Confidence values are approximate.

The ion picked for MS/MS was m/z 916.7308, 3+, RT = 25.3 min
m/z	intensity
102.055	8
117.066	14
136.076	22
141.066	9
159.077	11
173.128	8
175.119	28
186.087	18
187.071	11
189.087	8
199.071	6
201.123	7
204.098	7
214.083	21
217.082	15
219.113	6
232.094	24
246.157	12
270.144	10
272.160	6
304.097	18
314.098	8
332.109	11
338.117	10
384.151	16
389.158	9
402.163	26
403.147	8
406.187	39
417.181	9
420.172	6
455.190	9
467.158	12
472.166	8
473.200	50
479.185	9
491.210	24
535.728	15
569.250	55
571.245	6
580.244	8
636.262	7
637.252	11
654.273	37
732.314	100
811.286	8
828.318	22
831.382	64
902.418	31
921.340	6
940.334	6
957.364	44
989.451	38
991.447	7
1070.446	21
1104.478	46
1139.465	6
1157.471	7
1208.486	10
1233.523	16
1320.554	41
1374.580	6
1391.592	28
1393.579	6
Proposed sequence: [Carbamidomethyl]-SSSATYM[Oxidation]QLSTPTSEDSAVYYC[Carbamidomethyl]AR - low, 45%; [Carbamidomethyl]-SSSTAYM[Oxidation]QLSTPTSEDSAVYYC[Carbamidomethyl]AR - very low, 20%; [Carbamidomethyl]-SSSATYMQLSTP[Oxidation]TSEDSAVYYC[Carbamidomethyl]AR - very low, 5%
Measured neutral mass: 2747.171 Da
Fragment ions (first sequence):
imm E 102.055
a1 117.066
imm Y 136.076
internal-SA-H2O 141.066
internal-SA 159.077
internal-LS-CO 173.128
y1 175.119
internal-ST 189.087
internal-SE-H2O 199.071
internal-LS 201.123
a2 204.098
b2-H2O 214.083
internal-SE 217.082
b2 232.094
y2 246.157
internal-SED-H2O 314.098
internal-SED 332.109
y3-NH3 389.158
internal-EDSA 403.147
y3 406.187
b5-H2O 473.200
b5 491.210
y4 569.250
b6-H2O 636.262
b6 654.273
y5 732.314
y6 831.382
y7 902.418
y8 989.451
y9 1104.478
y10 1233.523
y11 1320.554

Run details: The proteins underwent trypsin digestion. The measurements used Q Exactive HF as the mass spectrometer and HCD for fragmentation.